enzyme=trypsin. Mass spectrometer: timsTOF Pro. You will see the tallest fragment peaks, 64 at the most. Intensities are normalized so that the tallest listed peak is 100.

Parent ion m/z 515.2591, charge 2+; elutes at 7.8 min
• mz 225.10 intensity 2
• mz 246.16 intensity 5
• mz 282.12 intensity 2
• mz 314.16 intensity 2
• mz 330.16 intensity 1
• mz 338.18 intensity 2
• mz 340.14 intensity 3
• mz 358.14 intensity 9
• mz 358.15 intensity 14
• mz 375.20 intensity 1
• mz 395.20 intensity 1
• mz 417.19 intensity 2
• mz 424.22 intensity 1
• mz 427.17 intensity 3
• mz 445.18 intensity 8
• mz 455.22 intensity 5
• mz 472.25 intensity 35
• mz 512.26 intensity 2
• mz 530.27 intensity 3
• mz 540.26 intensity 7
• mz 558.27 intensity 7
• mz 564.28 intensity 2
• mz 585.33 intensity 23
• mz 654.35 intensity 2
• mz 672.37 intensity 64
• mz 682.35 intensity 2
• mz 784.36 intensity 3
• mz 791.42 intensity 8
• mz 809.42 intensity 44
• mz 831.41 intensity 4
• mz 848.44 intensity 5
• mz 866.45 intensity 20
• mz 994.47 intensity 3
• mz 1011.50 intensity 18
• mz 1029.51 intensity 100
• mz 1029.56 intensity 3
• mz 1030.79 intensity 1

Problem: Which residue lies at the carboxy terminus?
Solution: Residue: arginine (R).

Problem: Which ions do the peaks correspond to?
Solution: 225.10 int HS, 246.16 y2, 282.12 int GHS, 330.16 a3, 338.18 int HSL, 340.14 b3-18, 358.15 b3, 375.20 y3, 395.20 int GHSL, 417.19 a4, 427.17 b4-18, 445.18 b4, 455.22 y4-17, 472.25 y4, 530.27 a5, 540.26 b5-18, 558.27 b5, 585.33 y5, 654.35 y6-18, 672.37 y6, 784.36 b7, 791.42 y7-18, 809.42 y7, 848.44 y8-18, 866.45 y8, 1029.51 p

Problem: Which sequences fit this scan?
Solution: {"YGHSLPEAR": "secure"}